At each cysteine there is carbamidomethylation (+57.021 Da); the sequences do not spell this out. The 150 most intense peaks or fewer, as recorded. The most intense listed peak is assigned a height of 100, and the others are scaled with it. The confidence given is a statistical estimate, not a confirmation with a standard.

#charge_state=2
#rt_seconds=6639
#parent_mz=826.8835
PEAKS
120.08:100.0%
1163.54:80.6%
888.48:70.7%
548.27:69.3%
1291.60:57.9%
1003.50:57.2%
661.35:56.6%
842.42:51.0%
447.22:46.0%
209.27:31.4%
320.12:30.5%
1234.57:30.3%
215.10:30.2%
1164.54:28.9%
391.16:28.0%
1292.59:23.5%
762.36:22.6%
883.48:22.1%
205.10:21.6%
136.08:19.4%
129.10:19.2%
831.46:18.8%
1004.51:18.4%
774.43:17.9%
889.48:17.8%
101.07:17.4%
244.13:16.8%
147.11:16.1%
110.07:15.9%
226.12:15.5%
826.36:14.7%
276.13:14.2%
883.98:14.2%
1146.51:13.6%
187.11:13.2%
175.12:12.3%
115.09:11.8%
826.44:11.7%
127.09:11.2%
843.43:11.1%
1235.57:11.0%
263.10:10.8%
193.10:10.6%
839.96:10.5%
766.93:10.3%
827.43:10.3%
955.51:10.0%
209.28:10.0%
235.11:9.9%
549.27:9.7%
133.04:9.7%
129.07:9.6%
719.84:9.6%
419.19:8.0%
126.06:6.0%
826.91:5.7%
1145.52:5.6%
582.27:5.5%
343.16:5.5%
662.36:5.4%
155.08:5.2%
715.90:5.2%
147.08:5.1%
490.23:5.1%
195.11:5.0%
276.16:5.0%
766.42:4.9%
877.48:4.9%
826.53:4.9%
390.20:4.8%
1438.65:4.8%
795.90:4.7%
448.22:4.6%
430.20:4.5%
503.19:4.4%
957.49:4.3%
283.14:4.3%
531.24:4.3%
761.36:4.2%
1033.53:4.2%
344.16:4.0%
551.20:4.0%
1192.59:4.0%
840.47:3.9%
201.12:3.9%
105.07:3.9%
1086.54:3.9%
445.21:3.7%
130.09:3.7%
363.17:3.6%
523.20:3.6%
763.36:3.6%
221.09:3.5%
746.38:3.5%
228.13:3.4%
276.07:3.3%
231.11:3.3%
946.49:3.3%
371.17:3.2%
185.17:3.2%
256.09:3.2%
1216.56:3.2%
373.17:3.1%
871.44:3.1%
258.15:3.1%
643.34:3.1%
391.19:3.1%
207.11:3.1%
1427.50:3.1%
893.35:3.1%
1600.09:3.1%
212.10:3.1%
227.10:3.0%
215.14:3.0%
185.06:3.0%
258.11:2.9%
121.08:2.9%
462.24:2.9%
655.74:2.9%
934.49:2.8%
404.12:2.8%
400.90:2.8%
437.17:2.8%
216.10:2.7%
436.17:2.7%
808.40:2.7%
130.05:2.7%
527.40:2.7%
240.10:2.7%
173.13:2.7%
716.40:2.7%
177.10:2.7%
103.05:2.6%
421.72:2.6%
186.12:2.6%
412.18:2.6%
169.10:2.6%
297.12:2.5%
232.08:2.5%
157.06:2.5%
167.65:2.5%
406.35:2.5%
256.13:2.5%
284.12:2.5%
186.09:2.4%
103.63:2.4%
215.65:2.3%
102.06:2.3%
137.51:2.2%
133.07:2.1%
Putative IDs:
- VDFGACDGGLLTGNEK	very high, 99%
Elemental formula: C69H109N19O26S; Monoisotopic mass: 1651.7512 Da; Explained intensity: 65%; Protein's organism: Homo sapiens; Precursor neutral mass: 1651.752 Da; Order not shown by the fragments: V1-D2
Identified fragments:
120.08 imm. F
1163.54 y11
888.48 y9
548.27 y5
1291.60 y13
1003.50 y10
661.35 y6
447.22 y4
320.12 int(DFG)
1234.57 y12
215.10 b2
1164.54 y11+i
391.16 int(DFGA)
1292.59 y13+i
205.10 int(FG)
129.10 y1-H2O
831.46 y8
1004.51 y10+i
774.43 y7
889.48 y9+i
101.07 int(GA-CO)
147.11 y1
276.13 int(FGA)
1146.51 y11-NH3
187.11 a2
1235.57 y12+i
263.10 int(DF)
235.11 int(DF-CO)
549.27 y5+i
133.04 imm. C(cam)
129.07 int(GA)
719.84 y14^2
419.19 b4
1145.52 y11-H2O
582.27 y11^2
343.16 int(DGGL)
662.36 y6+i
490.23 b5
276.16 y2
390.20 y3
448.22 y4+i
430.20 y4-NH3
531.24 y5-NH3
344.16 b3-H2O
130.09 y1-NH3
228.13 int(GGL)
276.07 int(CD)
1216.56 y12-H2O
373.17 y3-NH3
258.15 y2-H2O
643.34 y6-H2O
215.14 int(LT)
121.08 imm. F+i
462.24 a5
404.12 int(GACD)
436.17 int(FGAC)
177.10 int(FG-CO)
232.08 int(AC)
102.06 imm. E

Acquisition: The sample under study is from Homo sapiens. Conditions of this sample: material: stimulated saliva; extract: LysC and trypsin digest; method: nano-LC C18 reversed phase, Q Exactive HF, top12 DDA HCD. Fragmentation by HCD.